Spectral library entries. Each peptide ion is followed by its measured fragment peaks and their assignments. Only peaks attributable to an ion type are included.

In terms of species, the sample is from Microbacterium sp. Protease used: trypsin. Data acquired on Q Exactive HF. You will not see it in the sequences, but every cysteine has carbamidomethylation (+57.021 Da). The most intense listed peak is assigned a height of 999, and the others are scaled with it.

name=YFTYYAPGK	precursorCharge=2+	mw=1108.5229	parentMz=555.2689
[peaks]
84.081|51 (imm. K-NH3); 120.081|412 (imm. F); 129.102|54 (y1-H2O); 130.086|23 (y1-NH3); 136.076|999 (imm. Y); 147.113|66 (y1); 155.082|24 (internal PG); 204.135|88 (y2); 237.123|51 (internal TY-CO); 265.118|64 (internal TY);
283.144|523 (a2); 283.176|41 (y3-H2O); 301.187|641 (y3); 311.139|94 (b2); 372.224|126 (y4); 394.177|38 (b3-H2O); 412.188|26 (b3); 428.181|64 (internal TYY); 535.287|70 (y5); 698.347|64 (y6);
799.395|138 (y7); 946.477|21 (y8)
Probability: 0.99

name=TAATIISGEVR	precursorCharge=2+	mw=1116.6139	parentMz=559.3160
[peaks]
86.097|999 (imm. L/I); 145.097|507 (a2); 158.093|59 (y1-NH3); 173.093|752 (b2); 175.119|274 (y1); 187.144|141 (internal TI-CO); 201.125|68 (internal IS); 215.140|113 (internal TI); 244.130|210 (b3); 274.188|179 (y2);
314.209|67 (internal IIS); 327.167|226 (b4-H2O); 345.178|115 (b4); 440.253|107 (b5-H2O); 460.252|101 (y4); 547.285|372 (y5); 660.370|632 (y6); 773.454|289 (y7); 874.501|221 (y8); 945.540|277 (y9)
Probability: 0.99

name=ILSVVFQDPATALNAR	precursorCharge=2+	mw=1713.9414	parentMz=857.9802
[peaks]
120.081|91 (imm. F); 159.113|92 (internal SV-CO); 175.119|100 (y1); 187.108|135 (internal SV); 199.146|27 (internal VV); 199.181|246 (a2); 201.125|28 (internal LS); 227.176|226 (b2); 246.158|29 (y2); 247.144|39 (internal VF);
276.134|29 (internal FQ); 282.181|119 (internal LSV-H2O); 286.177|163 (internal SVV); 296.197|334 (b3-H2O); 300.191|47 (internal LSV); 314.209|144 (b3); 391.162|28 (internal FQD); 395.268|196 (b4-H2O); 399.261|136 (internal LSVV); 490.228|26 (internal VFQD);
813.459|999 (y8); 928.490|249 (y9); 1039.517|41 (y10-NH3); 1056.546|318 (y10); 1203.614|628 (y11); 1302.686|261 (y12); 1488.779|91 (y14)
Probability: 0.99

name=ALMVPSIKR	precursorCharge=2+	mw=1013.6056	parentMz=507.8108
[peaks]
72.081|520 (imm. V); 84.082|34 (imm. K-NH3); 86.097|524 (imm. L/I); 104.053|368 (imm. M); 157.134|495 (a2); 173.129|25 (internal SI-CO); 175.120|243 (y1); 185.091|26 (internal PS); 185.128|562 (b2); 201.123|25 (internal SI);
203.122|175 (internal MV-CO); 231.114|113 (internal MV); 316.170|334 (b3); 583.354|31 (y5-NH3); 600.383|999 (y5); 699.452|180 (y6); 830.494|287 (y7)
Probability: 0.98